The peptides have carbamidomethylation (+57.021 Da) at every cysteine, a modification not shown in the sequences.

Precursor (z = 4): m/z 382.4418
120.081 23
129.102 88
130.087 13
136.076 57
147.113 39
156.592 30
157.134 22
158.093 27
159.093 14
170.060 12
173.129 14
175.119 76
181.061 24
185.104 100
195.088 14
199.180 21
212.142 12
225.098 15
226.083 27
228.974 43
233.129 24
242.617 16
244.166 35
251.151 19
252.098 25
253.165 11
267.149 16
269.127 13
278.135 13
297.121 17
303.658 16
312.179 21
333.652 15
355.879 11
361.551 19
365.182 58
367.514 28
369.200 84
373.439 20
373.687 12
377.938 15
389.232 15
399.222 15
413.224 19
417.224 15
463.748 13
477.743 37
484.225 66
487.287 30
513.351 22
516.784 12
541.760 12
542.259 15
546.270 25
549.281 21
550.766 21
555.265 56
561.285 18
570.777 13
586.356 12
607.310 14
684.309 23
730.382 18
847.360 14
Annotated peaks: 175.119 is y1; 312.179 is y2; 156.592 is y2^2; 369.200 is y3; 185.104 is y3^2; 484.225 is y4; 242.617 is y4^2; 555.265 is y5; 278.135 is y5^2; 684.309 is y6; 847.360 is y7; 550.766 is y9^2; 367.514 is y9^3; 607.310 is y10^2; 158.093 is y1-NH3; 269.127 is y5-H2O^2; 333.652 is y6-H2O^2; 541.760 is y9-H2O^2; 542.259 is y9-NH3^2; 225.098 is b2-H2O; 226.083 is b2-NH3; 297.121 is b3-NH3; 413.224 is b7-H2O^2; 477.743 is b8-H2O^2; 570.777 is b10-H2O^2; 377.938 is precursor-H2O^4; 195.088 is int. GH; 417.224 is int. RPY; 546.270 is int. RPYE; 136.076 is Imm-Y
Potential peptides:
#1 QNAIRPYEADGHR (prob. 99%)
Molecular formula: C64H99N23O21
Theoretical neutral mass: 1525.7386 Da
Cleavages seen: 9 of 12
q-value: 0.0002
Neutral mass: 1525.738 Da
Order not shown by the fragments: Q1-A3, R5-P6

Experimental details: The sample: organism: Metallosphaera javensis and Candidatus Micrarchaeota ARM-1; material: whole cells; treatment: co-culture with symbiont ARM-1. Cleaved with trypsin. The spectra come from Orbitrap Exploris 480, and fragmentation was by HCD.